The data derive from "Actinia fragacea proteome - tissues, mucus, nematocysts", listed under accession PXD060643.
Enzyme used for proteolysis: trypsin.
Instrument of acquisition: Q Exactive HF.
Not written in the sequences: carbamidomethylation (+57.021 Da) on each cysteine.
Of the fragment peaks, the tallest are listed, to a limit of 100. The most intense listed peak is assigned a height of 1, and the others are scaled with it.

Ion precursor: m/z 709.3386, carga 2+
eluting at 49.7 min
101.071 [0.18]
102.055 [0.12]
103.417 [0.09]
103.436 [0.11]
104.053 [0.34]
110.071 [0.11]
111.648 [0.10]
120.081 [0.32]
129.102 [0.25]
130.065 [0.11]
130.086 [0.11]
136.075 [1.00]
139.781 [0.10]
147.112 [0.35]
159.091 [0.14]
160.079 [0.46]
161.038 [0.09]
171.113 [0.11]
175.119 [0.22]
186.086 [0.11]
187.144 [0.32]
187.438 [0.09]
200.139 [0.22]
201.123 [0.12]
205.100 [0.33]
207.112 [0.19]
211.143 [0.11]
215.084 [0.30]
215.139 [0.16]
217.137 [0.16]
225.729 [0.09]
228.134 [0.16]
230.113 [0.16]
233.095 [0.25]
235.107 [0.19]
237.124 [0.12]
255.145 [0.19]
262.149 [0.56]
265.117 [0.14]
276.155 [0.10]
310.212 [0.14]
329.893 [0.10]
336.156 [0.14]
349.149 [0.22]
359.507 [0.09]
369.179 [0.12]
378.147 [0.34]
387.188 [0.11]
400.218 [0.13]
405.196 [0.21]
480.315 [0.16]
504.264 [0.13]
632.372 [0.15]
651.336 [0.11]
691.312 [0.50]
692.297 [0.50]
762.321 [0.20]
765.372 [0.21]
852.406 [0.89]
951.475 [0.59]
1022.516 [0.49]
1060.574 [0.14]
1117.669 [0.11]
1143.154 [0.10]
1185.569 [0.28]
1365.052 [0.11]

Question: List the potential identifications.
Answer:
#1 MTYAVSNFVEEK (prob. 0.99)

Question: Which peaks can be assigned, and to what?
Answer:
* 136.075 = Imm-Y
* 852.406 = y7
* 951.475 = y8
* 1022.516 = y9
* 147.112 = y1
* 104.053 = Imm-M
* 378.147 = b3-18
* 205.100 = a2
* 120.081 = Imm-F
* 215.084 = b2-18
* 1185.569 = y10
* 129.102 = y1-18
* 233.095 = b2
* 349.149 = int. SNF
* 405.196 = y3
* 765.372 = y6
* 207.112 = int. YA-28
* 235.107 = int. YA
* 265.117 = int. TY
* 336.156 = int. TYA
* 504.264 = y4
* 237.124 = int. TY-28
* 102.055 = Imm-E
* 387.188 = y3-18
* 651.336 = y5
* 171.113 = int. AV
* 130.086 = y1-17
* 276.155 = y2